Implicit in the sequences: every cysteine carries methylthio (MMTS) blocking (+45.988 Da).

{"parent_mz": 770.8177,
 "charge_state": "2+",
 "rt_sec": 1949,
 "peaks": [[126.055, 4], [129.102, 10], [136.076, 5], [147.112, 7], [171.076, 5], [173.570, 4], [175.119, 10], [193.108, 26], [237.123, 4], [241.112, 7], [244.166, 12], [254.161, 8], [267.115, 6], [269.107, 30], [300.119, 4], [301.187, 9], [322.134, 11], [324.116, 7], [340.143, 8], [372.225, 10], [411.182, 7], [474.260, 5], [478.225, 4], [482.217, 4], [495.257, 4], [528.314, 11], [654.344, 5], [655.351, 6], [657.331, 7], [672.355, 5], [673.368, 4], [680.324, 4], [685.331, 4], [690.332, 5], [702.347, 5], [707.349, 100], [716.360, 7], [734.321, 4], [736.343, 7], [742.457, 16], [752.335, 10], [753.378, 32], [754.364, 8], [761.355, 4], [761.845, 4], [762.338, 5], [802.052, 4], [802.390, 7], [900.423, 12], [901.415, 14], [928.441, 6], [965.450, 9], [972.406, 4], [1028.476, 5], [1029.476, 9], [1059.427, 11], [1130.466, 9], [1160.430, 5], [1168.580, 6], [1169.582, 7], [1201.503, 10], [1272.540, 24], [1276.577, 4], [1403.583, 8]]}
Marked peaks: 129.102: y1-H2O; 136.076: Y immonium; 147.112: y1; 241.112: a2; 269.107: b2; 322.134: b3-H2O; 340.143: b3; 411.182: b4; 478.225: y4-NH3; 482.217: b5; 495.257: y4; 972.406: y8; 1059.427: y9; 1130.466: y10; 1160.430: b11; 1201.503: y11; 1272.540: y12; 1403.583: y13
Assignment: HMAAASAECQNYAK
Match probability: 99%
Mods: only the fixed ones; Mass error: -3.9 ppm; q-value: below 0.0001; Protein match: Ribosome-binding protein 1 (Rrbp1, Q99PL5); Location: 1407-1420; Species: Mus musculus; Precursor neutral mass: 1539.621 Da; Order not fixed by the main ion series: A7-Q10, Y12-A13

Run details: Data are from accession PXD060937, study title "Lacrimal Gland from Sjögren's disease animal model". This sample is of Mus musculus origin. Recorded for this sample: material: lacrimal gland; strain: BALB/c; health: healthy control; time: 38 weeks of age; extract: urea lysate, S-Trap tryptic digest. The proteins were cleaved with trypsin. Fragmentation: HCD; instrument: Orbitrap Fusion ETD.